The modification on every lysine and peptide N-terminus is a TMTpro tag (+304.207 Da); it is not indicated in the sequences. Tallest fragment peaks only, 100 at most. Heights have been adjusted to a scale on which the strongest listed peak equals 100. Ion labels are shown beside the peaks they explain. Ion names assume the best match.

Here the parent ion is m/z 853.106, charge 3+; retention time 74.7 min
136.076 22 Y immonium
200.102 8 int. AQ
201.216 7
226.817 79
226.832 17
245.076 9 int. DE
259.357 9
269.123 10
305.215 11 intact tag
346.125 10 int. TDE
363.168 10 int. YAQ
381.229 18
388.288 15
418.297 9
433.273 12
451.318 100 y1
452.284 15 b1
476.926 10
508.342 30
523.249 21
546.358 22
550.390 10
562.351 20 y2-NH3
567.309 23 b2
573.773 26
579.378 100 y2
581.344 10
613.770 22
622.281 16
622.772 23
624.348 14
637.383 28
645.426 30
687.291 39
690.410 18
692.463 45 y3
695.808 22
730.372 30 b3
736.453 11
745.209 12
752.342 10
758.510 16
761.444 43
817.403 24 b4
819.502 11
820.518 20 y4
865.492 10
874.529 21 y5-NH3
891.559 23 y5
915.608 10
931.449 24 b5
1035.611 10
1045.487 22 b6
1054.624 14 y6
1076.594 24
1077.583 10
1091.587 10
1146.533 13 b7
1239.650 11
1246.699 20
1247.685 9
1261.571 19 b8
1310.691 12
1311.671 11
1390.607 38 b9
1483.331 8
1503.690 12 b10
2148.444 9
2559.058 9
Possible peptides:
* FDYSNNTDELYAQIQK 99%
Chemical formula: C102[13C]14H175N23[15N]4O37; Calculated mass: 2556.2993 Da; Bonds covered: 15 of 15; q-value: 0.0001; Organism: Bdellovibrio bacteriovorus; Observed mass: 2556.296 Da

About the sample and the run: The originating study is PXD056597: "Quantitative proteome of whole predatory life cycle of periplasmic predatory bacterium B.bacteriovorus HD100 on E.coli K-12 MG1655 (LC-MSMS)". In terms of species, the sample is from Bdellovibrio bacteriovorus HD100. The sample: strain: HD100 and K-12 MG1655; material: cell pellet; genotype: wild type; medium: Ca/HEPES buffer. Peptides were generated by digestion with trypsin. Which instrument? Orbitrap Fusion Lumos.